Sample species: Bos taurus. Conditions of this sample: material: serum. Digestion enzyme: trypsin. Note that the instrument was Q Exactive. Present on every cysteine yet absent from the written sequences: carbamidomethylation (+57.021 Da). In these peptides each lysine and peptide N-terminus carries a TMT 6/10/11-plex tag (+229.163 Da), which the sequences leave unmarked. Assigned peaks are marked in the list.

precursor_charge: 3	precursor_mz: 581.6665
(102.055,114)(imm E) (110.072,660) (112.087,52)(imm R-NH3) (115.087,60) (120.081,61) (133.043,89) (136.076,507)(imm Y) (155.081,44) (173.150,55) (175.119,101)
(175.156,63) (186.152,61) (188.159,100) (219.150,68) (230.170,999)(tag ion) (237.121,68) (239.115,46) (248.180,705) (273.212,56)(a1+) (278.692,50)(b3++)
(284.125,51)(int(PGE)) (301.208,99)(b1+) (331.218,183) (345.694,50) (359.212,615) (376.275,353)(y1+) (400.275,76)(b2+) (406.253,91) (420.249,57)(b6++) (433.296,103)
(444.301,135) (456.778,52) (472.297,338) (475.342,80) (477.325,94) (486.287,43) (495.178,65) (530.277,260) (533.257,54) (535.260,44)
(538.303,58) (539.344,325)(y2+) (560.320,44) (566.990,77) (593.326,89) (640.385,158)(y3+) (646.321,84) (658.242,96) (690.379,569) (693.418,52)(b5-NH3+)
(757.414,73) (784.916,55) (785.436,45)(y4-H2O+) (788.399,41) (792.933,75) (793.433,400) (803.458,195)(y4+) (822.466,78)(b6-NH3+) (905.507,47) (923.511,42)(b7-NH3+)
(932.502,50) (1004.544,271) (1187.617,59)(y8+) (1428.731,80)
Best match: AVRPGETYTYK
Assignment confidence: 0.99
Mods: only the fixed ones
Formula: C74[13C]8H129N17[15N]2O22
Error: +0.5 ppm
Matched intensity: 34%
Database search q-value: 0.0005
Source protein: Coagulation factor V (F5, Q28107)
Residues: 473-483
Taxon: Bos taurus
Order not fixed by the main ion series: P4-E6